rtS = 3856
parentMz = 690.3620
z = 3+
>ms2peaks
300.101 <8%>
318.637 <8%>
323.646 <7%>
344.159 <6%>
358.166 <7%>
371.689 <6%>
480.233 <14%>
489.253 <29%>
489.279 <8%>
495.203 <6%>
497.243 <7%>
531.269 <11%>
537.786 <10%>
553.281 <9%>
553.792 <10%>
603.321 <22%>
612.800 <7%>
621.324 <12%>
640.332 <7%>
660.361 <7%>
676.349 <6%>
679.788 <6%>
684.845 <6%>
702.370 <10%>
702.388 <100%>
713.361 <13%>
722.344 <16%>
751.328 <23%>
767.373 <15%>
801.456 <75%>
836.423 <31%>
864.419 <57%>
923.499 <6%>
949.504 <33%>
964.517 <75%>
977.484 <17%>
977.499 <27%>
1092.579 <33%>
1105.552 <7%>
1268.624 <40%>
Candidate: SHKGDEPLLQYVVNNSLR (very likely)
Modifications: none
Theoretical neutral mass: 2068.0702 Da
Intensity explained: 73%
Bond coverage: 8 of 17
Stretches of unproven order: S1-P7, N15-R18
Matched peaks: b6-H2O²⁺ (318.637) | b9²⁺ (489.253) | y4 (489.279) | y9-H2O²⁺ (537.786) | b10²⁺ (553.281) | y5 (603.321) | y6 (702.388) | b7 (751.328) | y7 (801.456) | a8 (836.423) | b8 (864.419) | a9 (949.504) | y8 (964.517) | b9 (977.499) | y9 (1092.579) | b10 (1105.552) | b11 (1268.624)

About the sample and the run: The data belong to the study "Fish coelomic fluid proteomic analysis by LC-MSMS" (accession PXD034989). The protease here was trypsin. Acquisition instrument: timsTOF Pro.